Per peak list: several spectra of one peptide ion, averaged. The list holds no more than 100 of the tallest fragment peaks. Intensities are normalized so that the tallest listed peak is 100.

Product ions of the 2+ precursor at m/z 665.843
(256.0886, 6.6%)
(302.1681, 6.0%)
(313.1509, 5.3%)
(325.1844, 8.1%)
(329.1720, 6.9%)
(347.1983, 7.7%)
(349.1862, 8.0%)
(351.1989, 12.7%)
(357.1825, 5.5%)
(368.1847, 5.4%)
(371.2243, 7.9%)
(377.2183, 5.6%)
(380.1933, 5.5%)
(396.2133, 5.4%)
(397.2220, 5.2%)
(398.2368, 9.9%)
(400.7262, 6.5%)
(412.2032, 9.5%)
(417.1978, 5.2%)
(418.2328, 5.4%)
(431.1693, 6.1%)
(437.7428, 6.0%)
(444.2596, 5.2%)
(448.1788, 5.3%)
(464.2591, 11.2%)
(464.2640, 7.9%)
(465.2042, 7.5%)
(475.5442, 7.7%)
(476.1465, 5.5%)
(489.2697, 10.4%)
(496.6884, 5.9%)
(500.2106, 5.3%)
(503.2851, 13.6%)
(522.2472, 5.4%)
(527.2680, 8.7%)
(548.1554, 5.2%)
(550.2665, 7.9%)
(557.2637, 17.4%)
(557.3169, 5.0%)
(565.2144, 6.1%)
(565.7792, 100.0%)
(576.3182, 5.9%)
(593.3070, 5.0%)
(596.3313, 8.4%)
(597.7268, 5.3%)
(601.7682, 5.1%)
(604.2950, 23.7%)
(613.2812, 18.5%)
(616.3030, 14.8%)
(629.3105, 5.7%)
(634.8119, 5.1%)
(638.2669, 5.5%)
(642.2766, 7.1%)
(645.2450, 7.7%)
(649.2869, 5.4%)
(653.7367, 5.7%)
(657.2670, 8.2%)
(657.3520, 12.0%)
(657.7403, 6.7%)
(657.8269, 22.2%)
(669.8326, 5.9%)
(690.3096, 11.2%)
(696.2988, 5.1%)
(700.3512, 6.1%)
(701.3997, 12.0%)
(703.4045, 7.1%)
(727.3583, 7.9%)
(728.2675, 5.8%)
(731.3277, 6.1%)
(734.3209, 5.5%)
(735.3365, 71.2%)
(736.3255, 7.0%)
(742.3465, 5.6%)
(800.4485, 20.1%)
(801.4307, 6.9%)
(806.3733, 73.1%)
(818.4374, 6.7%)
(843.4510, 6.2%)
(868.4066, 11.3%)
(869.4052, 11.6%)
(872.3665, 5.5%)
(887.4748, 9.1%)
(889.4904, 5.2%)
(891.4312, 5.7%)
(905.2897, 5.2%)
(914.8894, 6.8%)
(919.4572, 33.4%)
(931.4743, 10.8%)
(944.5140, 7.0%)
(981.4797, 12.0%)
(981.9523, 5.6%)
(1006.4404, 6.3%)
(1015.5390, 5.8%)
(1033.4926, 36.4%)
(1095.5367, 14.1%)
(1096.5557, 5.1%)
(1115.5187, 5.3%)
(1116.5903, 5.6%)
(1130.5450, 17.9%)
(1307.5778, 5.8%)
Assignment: VTPNLAMDAAATR - 0.99
Chemical formula: C55H95N17O19S; Monoisotopic mass: 1329.6711 Da; Explained intensity: 43%; Order not fixed by the main ion series: A11-R13
Peaks accounted for: {"y3": 347.1983, "y4": 418.2328, "y5": 489.2697, "y6": 604.2950, "y7": 735.3365, "y8": 806.3733, "y9": 919.4572, "y10": 1033.4926, "y11": 1130.5450, "y11++": 565.7792, "y12++": 616.3030, "b4": 412.2032, "b6": 596.3313, "b7": 727.3583, "y11-NH3++": 557.2637, "TPN internal": 313.1509, "PNL internal": 325.1844, "PNLA internal": 396.2133, "PNLAMD internal": 642.2766}

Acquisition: Species sampled: Zea mays. Fragmentation by CID.